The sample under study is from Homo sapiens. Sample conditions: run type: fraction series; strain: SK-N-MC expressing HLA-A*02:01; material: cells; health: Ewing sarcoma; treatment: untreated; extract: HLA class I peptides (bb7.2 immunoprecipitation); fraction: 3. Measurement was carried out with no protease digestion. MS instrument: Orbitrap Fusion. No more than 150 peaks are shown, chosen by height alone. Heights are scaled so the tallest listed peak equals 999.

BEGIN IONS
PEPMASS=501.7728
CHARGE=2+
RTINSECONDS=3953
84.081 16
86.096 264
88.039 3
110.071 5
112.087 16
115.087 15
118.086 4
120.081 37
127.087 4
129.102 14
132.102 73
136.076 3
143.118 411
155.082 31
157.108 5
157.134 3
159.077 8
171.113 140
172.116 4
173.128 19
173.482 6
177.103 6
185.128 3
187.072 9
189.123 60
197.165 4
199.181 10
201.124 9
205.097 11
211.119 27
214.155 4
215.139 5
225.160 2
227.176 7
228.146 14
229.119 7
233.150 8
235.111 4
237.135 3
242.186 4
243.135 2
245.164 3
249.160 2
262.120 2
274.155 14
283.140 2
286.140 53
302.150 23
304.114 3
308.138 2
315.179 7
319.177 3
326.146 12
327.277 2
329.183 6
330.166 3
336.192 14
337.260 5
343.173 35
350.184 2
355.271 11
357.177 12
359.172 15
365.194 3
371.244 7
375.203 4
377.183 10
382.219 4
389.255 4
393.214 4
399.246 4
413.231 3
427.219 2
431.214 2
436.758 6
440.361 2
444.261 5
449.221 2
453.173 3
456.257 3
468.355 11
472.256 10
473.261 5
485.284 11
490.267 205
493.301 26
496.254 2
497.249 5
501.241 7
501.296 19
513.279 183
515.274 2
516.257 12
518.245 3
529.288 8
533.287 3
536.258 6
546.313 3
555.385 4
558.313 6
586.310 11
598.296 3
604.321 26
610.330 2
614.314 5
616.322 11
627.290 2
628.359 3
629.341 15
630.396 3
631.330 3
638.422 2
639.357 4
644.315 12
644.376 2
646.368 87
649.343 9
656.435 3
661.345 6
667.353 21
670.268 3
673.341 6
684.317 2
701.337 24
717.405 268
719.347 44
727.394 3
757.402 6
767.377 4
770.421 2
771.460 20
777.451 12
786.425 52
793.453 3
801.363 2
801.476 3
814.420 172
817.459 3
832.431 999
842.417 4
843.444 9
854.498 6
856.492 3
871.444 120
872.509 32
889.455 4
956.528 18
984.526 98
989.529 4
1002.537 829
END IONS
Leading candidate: GLDARPGFGL
P(correct): 0.99
PTMs: none
Error: +1.6 ppm
Share of listed intensity explained: 84%
Backbone bonds with an ion: 8 of 9
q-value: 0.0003
Protein match: Zinc finger and BTB domain-containing protein 39 (ZBTB39, O15060)
Position in protein: 565-574
Observed mass: 1001.531 Da
Matched peaks: 832.43 y8, 1002.54 precursor, 143.12 a2, 717.41 y7, 86.10 immonium L/I, 490.27 y5, 513.28 b5, 814.42 b8, 171.11 b2, 871.44 b9, 646.37 y6, 132.10 y1, 189.12 y2, 286.14 b3, 786.43 a8, 120.08 immonium F, 343.17 internal DAR, 155.08 internal PG, 302.15 internal PGF, 667.35 b7, 112.09 immonium R-NH3, 629.34 y6-NH3, 359.17 internal PGFG, 228.15 internal AR, 336.19 y3, 357.18 b4, 485.28 a5, 205.10 internal GF, 649.34 b7-H2O, 187.07 internal DA, 843.44 a9, 201.12 internal LD-CO, 159.08 internal DA-CO, 229.12 internal LD, 177.10 internal GF-CO, 329.18 a4, 172.12 b2+i, 382.22 internal ARPG, 639.36 a7, 375.20 y4-H2O, 127.09 internal PG-CO, 393.21 y4, 456.26 internal LDAR, 88.04 immonium D, 427.22 b9-H2O^2, 262.12 internal GFG, 496.25 b5-NH3, 610.33 b6
Another precursor seems to contribute: KLILSTDTL, charge 2, m/z 502.31; its peaks: 233.15 y2, 242.19 b2, 355.27 b3, 449.22 y4, 468.36 b4, 536.26 y5, 555.39 b5, 656.44 b6, 771.46 b7, 872.51 b8